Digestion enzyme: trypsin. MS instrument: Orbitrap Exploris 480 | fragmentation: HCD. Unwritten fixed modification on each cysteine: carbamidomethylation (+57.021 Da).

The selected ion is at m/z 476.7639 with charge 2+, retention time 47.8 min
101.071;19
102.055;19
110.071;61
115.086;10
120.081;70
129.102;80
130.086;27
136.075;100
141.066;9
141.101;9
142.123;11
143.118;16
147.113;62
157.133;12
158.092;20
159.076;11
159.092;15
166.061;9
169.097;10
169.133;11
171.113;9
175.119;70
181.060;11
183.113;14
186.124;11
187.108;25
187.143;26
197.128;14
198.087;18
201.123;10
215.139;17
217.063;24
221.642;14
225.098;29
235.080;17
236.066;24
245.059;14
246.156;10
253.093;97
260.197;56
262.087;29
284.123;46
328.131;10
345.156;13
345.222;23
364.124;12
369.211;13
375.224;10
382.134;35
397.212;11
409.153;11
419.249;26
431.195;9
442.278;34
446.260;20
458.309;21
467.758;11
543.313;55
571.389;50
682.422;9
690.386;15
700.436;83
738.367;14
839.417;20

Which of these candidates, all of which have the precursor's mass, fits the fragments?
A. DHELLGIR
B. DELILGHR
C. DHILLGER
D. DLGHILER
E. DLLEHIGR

Candidate A: DHELLGIR.

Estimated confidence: very high, 99%
Interpreted peaks: 102.06 [Imm-E], 110.07 [Imm-H], 158.09 [y1-NH3+], 175.12 [y1+], 225.10 [a2+], 235.08 [b2-H2O+], 253.09 [b2+], 345.22 [y3+], 364.12 [b3-H2O+], 382.13 [b3+], 419.25 [y7++], 458.31 [y4+], 467.76 [parent-H2O++], 571.39 [y5+], 682.42 [y6-H2O+], 700.44 [y6+]